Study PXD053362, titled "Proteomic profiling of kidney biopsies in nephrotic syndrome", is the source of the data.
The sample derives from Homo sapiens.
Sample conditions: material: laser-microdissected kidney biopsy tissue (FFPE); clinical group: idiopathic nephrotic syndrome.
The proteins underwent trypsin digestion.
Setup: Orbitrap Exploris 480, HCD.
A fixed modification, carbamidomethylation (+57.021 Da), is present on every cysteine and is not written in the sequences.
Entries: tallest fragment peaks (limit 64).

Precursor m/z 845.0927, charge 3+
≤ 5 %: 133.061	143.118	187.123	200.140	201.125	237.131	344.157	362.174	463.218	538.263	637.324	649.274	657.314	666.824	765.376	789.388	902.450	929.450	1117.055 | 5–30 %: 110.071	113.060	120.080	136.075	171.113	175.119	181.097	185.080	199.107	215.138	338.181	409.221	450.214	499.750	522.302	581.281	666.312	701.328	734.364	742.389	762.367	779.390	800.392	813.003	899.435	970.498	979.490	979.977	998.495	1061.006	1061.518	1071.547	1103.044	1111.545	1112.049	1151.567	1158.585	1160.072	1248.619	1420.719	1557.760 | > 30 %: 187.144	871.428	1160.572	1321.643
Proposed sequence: TIPTYTDALHVYSTVEGYIAYR (0.99)
Chemical formula: C117H173N27O36
Backbone bonds with an ion: 16 of 21
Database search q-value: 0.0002
Source protein: Caspase-14 (CASP14, P31944)
Residues the ladder does not order: T1-I2, T6-L9, G17-Y18
Matched peaks: y1+ = 175.119, y2+ = 338.181, y3+ = 409.221, y4+ = 522.302, y6+ = 742.389, y7+ = 871.428, y8+ = 970.498, y9+ = 1071.547, y10+ = 1158.585, y11+ = 1321.643, y12+ = 1420.719, y13+ = 1557.760, y13++ = 779.390, y17++ = 979.490, y18++ = 1061.006, y19++ = 1111.545, y20++ = 1160.072, b2+ = 215.138, y19-NH3++ = 1103.044, y20-NH3++ = 1151.567, a2+ = 187.144, internal PT-CO = 171.113, internal PT-H2O = 181.097, internal PT = 199.107, internal TV = 201.125, internal PTY = 362.174, internal PTYT = 463.218, H immonium = 110.071, Y immonium = 136.075, y19++ iso1 = 1112.049, y20++ iso1 = 1160.572